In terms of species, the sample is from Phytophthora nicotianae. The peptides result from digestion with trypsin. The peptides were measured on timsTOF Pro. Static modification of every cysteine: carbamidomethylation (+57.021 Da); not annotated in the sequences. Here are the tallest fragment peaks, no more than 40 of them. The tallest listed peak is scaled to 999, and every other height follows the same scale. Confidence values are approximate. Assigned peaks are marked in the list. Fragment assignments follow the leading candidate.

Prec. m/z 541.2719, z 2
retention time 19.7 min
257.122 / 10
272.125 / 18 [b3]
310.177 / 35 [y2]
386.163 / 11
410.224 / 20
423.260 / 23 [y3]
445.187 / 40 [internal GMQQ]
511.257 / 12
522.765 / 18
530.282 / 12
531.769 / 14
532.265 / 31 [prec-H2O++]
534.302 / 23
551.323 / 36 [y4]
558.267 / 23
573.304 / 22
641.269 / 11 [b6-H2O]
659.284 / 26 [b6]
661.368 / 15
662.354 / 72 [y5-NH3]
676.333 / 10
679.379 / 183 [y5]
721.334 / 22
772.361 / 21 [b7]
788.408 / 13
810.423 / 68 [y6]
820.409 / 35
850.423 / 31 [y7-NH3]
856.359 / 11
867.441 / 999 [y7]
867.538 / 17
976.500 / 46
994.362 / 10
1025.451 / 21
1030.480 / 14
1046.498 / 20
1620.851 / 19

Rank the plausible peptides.
- DVGMQQIYK 0.99

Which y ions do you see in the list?
y2, y3, y4, y5, y6 and y7.

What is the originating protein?
1,3-beta-glucan synthase (L914_15783, W2MQK8), residues 2040 to 2048 (other genes whose proteins hold it: 2).